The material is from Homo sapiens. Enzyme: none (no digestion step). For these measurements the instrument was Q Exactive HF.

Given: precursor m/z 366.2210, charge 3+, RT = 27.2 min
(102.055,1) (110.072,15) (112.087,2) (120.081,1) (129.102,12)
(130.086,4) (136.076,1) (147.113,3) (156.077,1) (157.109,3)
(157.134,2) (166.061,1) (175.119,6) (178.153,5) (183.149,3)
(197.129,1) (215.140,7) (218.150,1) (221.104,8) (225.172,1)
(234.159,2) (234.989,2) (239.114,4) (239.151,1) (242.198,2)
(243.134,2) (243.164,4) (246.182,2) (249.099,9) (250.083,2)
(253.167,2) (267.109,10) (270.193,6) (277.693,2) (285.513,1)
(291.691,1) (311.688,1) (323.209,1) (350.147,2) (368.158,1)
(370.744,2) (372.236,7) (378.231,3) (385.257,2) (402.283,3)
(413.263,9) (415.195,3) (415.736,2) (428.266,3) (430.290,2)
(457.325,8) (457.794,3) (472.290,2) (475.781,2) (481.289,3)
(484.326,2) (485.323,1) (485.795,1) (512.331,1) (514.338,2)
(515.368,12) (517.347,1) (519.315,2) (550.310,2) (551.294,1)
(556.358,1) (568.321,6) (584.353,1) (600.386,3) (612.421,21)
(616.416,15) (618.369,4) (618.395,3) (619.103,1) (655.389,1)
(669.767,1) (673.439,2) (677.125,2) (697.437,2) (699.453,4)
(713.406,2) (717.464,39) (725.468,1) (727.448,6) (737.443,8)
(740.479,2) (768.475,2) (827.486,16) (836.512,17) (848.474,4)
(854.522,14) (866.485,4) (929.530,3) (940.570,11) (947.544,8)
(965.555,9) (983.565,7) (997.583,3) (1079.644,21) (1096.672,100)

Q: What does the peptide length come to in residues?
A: Number of residues: 9.

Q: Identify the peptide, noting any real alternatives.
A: LEHTTLRKV [99%]

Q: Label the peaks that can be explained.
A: 717.464 y6 | 836.512 y7-H2O | 110.072 imm. H | 616.416 y5 | 854.522 y7 | 515.368 y4 | 965.555 y8-H2O | 983.565 y8 | 215.140 a2 | 699.453 y6-H2O | 402.283 y3 | 246.182 y2 | 385.257 y3-NH3 | 350.147 internal-EHT-H2O | 112.087 imm. R-NH3 | 472.290 internal-TTLR | 243.134 b2 | 102.055 imm. E | 285.513 y7³⁺ | 368.158 internal-EHT